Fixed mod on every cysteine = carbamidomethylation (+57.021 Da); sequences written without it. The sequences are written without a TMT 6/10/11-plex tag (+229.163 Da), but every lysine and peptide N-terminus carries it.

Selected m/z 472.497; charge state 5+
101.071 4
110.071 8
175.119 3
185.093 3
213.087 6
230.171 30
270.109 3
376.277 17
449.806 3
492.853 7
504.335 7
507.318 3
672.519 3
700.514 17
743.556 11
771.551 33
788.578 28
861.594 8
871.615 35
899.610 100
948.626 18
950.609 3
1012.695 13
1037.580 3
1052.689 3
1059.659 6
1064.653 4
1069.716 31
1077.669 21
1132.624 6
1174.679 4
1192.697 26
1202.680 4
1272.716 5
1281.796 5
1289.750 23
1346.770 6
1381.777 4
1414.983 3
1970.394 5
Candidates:
1. LKAQLGPDESKQK (almost certain, 99%)
PTMs: only the fixed ones
Elemental formula: C94[13C]16H188N22[15N]4O29
Theoretical neutral mass: 2357.4454 Da
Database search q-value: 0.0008
Protein: Histidine--tRNA ligase, cytoplasmic (HARS1, P12081)
Taxon: Homo sapiens
Residues the ladder does not order: L1-K2
Ion assignments: 899.610 -> b4+ | 871.615 -> a4+ | 771.551 -> b3+ | 1069.716 -> b6+ | 230.171 -> intact tag | 1192.697 -> y6+ | 1289.750 -> y7+ | 1077.669 -> y5+ | 948.626 -> y4+ | 376.277 -> y1+ | 700.514 -> b2+ | 1012.695 -> b5+ | 743.556 -> a3+ | 861.594 -> y3+ | 504.335 -> y2+ | 213.087 -> PD internal | 1059.659 -> y5-H2O+ | 1346.770 -> y8+ | 1272.716 -> y7-NH3+ | 1281.796 -> b8+ | 101.071 -> immonium Q | 1174.679 -> y6-H2O+ | 1052.689 -> b6-NH3+ | 672.519 -> a2+ | 270.109 -> GPD internal | 185.093 -> PD-CO internal

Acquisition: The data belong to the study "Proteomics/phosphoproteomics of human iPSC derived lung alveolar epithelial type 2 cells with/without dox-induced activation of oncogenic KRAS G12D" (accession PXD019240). The sample originates from Homo sapiens. Recorded for this sample: strain: iPSC line with NKX2-1 GFP and SFTPC tdTomato reporters; material: iPSC-derived alveolar epithelial type 2 cells; genotype: doxycycline-inducible KRAS G12D in AAVS1; extract: whole proteome; tmt mix: doxycycline vs vehicle. Protein cleavage by trypsin. Instrument | Q Exactive HF-X. The software merged each recognised isotope cluster into one peak at charge 1.